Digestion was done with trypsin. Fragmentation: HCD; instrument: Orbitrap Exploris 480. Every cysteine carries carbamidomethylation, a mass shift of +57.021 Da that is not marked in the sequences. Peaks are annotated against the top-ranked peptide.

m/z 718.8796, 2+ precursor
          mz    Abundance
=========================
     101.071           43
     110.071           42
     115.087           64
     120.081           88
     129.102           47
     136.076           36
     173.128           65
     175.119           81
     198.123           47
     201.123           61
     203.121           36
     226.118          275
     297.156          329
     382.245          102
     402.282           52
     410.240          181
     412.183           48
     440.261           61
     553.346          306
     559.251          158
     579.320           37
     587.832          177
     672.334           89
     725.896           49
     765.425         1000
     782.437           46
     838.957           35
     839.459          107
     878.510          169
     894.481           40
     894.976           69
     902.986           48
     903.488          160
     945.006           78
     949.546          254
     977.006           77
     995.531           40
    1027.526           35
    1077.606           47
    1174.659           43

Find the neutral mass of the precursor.
1435.745 Da, which is the difference m/z − 1.00728 multiplied by 2.

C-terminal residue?
R (arginine).

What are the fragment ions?
175.12 → y1
440.26 → y4
553.35 → y5
765.43 → y7
878.51 → y8
949.55 → y9
1077.61 → y10
1174.66 → y11
587.83 → y11 2+
559.25 → b5
672.33 → b6
579.32 → y11-NH3 2+
198.12 → int(PQ-CO)
226.12 → int(PQ)
297.16 → int(PQA)
410.24 → int(PQAI)
412.18 → int(DPQA)
101.07 → Q immonium
120.08 → F immonium

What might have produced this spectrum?
FDPQAIPDLPAPR [0.99]

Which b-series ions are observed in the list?
b5 and b6.

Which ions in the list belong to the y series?
y1, y4, y5, y7, y8, y9, y10 and y11.